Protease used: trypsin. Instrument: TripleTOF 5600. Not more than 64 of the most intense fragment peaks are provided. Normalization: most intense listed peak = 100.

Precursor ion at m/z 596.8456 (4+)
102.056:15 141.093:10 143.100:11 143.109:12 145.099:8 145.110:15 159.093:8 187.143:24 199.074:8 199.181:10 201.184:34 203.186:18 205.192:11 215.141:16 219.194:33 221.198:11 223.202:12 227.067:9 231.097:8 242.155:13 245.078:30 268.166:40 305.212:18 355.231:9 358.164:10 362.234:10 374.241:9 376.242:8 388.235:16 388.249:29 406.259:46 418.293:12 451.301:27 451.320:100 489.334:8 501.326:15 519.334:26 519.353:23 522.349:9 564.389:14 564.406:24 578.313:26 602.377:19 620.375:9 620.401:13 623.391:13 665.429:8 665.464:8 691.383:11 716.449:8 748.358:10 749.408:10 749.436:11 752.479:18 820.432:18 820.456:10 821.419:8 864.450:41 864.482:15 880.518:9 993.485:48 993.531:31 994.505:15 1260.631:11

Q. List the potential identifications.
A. (itraq8)-TLTEDEIATILQSTLK(itraq8)
Match probability: 0.99
Runners-up: none in contention

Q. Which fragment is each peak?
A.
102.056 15 imm. E
141.093 10 ?
143.100 11 ?
143.109 12 ?
145.099 8 ?
145.110 15 ?
159.093 8 ?
187.143 24 ?
199.074 8 ?
199.181 10 ?
201.184 34 ?
203.186 18 ?
205.192 11 ?
215.141 16 ?
219.194 33 ?
221.198 11 ?
223.202 12 ?
227.067 9 ?
231.097 8 ?
242.155 13 ?
245.078 30 ?
268.166 40 ?
305.212 18 intact tag
355.231 9 ?
358.164 10 int(DEI)
362.234 10 ?
374.241 9 ?
376.242 8 ?
388.235 16 ?
388.249 29 ?
406.259 46 b1
418.293 12 ?
451.301 27 ?
451.320 100 y1
489.334 8 ?
501.326 15 b2-H2O
519.334 26 ?
519.353 23 b2
522.349 9 ?
564.389 14 ?
564.406 24 y2
578.313 26 ?
602.377 19 b3-H2O
620.375 9 ?
620.401 13 b3
623.391 13 ?
665.429 8 ?
665.464 8 ?
691.383 11 ?
716.449 8 ?
748.358 10 ?
749.408 10 ?
749.436 11 b4
752.479 18 y4
820.432 18 ?
820.456 10 ?
821.419 8 ?
864.450 41 b5
864.482 15 ?
880.518 9 ?
993.485 48 b6
993.531 31 ?
994.505 15 ?
1260.631 11 ?

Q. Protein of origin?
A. non-specific serine/threonine protein kinase (STK4, A0ABI7Y8A7), residues 199 to 214.

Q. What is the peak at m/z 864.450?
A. m/z 864.450 is b5: the first 5 residues (TLTED), charge 1+.

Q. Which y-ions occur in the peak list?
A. y1, y2 and y4.